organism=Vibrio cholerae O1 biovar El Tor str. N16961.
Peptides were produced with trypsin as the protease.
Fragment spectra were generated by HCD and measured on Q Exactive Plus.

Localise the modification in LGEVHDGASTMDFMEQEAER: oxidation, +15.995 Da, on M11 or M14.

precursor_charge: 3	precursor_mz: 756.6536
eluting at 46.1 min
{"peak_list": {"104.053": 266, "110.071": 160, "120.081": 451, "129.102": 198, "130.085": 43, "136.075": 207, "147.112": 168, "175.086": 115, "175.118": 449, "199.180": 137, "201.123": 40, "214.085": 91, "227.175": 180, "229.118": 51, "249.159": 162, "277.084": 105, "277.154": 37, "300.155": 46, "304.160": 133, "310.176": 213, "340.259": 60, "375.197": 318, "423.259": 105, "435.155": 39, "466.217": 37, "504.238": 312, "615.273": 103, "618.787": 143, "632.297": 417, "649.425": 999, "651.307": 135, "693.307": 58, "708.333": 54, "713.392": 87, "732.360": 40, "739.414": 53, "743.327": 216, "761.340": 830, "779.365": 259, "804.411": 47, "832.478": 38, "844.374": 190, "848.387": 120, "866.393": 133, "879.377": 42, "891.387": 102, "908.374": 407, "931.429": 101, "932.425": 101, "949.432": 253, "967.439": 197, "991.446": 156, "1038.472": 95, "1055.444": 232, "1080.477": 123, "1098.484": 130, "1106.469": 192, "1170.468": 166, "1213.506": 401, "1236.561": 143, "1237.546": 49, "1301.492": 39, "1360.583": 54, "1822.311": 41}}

The modification is located at M14, i.e. LGEVHDGASTMDFM[+15.9949]EQEAER. Supporting ion data: y(7) at 908.374, y(8) at 1055.444 and b(12) at 1213.506. Fit: M14, not M11.

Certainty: confident
Assigned peaks: 761.34 = y(6), 120.08 = immonium F, 175.12 = y(1), 632.30 = y(5), 908.37 = y(7), 1213.51 = b(12), 375.20 = y(3), 504.24 = y(4), 104.05 = immonium M, 779.37 = b(8), 949.43 = b(10)-H2O, 1055.44 = y(8), 743.33 = y(6)-H2O, 967.44 = b(10), 1106.47 = y(9)-CH4SO, 844.37 = y(7)-CH4SO, 1170.47 = y(9), 110.07 = immonium H, 991.45 = y(8)-CH4SO, 651.31 = b(6), 866.39 = b(9), 304.16 = y(2), 1098.48 = b(11), 1080.48 = b(11)-H2O, 848.39 = b(9)-H2O, 277.08 = int(M[+15.9949]E), 615.27 = y(5)-NH3, 708.33 = b(7), 1360.58 = b(13), 229.12 = int(EV), 300.16 = b(3), 201.12 = int(EV-CO), 435.16 = int(STMD)